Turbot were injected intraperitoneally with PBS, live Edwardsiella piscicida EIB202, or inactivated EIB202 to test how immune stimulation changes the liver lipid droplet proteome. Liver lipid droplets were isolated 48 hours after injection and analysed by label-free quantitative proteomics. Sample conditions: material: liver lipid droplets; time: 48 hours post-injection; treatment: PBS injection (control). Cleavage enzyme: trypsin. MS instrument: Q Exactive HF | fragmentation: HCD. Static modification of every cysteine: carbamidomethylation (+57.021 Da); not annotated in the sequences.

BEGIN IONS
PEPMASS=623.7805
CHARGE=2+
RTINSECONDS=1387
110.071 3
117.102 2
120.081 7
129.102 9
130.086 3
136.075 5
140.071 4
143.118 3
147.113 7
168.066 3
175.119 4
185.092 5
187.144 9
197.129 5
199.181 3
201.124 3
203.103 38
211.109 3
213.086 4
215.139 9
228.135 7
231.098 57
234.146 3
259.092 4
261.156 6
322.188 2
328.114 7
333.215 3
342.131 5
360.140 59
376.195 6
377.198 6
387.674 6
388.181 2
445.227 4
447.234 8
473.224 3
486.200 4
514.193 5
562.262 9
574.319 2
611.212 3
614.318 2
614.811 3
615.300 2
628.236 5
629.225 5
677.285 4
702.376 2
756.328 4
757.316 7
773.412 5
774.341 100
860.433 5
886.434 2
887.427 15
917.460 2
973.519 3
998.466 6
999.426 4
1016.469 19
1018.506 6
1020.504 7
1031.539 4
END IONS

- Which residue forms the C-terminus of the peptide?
  Lysine (K).

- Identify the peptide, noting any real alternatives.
  #1 TEEIPDDWNK (0.99)

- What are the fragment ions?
  y1-H2O 129.102 | y1-NH3 130.086 | y1 147.113 | a2 203.103 | b2-H2O 213.086 | b2 231.098 | internal-EE 259.092 | y2 261.156 | internal-PDD 328.114 | b3-H2O 342.131 | b3 360.140 | y6²⁺ 387.674 | a4 445.227 | y3 447.234 | b4 473.224 | internal-PDDW 514.193 | y4 562.262 | internal-PDDWN 628.236 | y5 677.285 | y6-H2O 756.328 | y6-NH3 757.316 | y6 774.341 | y7 887.427 | y8-H2O 998.466 | y8 1016.469